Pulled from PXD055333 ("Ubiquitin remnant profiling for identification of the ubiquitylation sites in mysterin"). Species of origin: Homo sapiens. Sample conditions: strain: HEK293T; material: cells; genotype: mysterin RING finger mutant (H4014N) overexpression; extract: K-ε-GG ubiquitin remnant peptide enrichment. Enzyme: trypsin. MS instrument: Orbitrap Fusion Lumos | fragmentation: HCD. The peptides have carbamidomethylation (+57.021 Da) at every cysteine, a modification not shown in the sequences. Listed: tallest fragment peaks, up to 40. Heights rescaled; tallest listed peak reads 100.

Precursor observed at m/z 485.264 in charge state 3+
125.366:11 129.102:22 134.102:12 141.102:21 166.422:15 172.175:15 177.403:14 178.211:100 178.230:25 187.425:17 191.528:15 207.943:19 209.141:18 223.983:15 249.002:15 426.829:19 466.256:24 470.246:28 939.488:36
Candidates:
* K[GG]SGKPPLQNNEK (30%)
* KSGK[GG]PPLQNNEK (30%)
The site of the modification is ambiguous.
Precursor neutral mass: 1452.770 Da
Matched peaks, taking the likeliest candidate: 129.102 y1-H2O, 470.246 y8 2+, 939.488 y8